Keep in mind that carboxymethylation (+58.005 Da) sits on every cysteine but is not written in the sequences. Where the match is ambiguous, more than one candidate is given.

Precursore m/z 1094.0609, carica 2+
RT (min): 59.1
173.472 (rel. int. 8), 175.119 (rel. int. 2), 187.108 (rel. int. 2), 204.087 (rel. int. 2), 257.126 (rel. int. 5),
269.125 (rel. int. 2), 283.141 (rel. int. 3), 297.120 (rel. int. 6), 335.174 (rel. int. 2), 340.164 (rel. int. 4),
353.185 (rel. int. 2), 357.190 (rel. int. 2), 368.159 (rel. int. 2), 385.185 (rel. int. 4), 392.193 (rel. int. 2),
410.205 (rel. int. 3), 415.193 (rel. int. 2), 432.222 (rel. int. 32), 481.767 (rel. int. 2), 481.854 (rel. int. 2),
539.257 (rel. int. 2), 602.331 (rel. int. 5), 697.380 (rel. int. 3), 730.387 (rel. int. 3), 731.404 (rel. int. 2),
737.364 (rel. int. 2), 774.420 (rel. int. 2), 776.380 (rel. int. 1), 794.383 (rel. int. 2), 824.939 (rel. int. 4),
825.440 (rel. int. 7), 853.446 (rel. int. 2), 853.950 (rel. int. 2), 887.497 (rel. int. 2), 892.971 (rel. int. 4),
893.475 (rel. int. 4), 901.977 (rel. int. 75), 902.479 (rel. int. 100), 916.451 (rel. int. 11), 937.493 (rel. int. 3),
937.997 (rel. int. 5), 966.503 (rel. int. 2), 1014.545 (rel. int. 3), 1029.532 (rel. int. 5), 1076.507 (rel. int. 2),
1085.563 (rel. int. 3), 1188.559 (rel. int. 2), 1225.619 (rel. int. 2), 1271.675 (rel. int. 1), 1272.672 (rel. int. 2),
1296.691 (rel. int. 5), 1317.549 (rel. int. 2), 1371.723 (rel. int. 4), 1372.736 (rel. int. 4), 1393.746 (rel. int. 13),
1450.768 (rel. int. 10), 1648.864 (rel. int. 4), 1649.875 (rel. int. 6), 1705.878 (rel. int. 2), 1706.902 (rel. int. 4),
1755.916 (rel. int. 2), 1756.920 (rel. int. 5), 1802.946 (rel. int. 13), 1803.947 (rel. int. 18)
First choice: GAQGAPGPTGPPGLIGEQGIP(ox)GSR
P(correct): 65%
Precursor neutral mass: 2186.107 Da
Ions assigned: y1 175.12, b3 257.13, int. GAPG 283.14, b4-NH3 297.12, int. PGPT 353.19, a5 357.19, b5-NH3 368.16, b5 385.19, int. PGPTG 410.21, y4-NH3 415.19, y4 432.22, b7 539.26, y6 602.33, y14(2+) 697.38, y7 730.39, b9 737.36, b10-H2O 776.38, b10 794.38, y17(2+) 824.94, y17(2+) isotope 825.44, y18(2+) 853.45, y18(2+) isotope 853.95, y19-H2O(2+) 892.97, y19-NH3(2+) 893.48, y19(2+) 901.98, y19(2+) isotope 902.48, y9 916.45, y20(2+) 937.49, y20(2+) isotope 938.00, y10 1029.53, precursor-NH3(2+) 1085.56, b15 1271.68, y13 1296.69, y14 1393.75, y15 1450.77, y17 1648.86, y17 isotope 1649.88, y18 1705.88, b20 1755.92, y19 1802.95, y19 isotope 1803.95

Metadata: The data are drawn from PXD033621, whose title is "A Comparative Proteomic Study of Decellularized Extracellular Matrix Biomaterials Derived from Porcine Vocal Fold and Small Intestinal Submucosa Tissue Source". Sample from Sus scrofa. Conditions of this sample: material: vocal fold; treatment: decellularized. Proteins were proteolysed with trypsin. Measured on Orbitrap Fusion.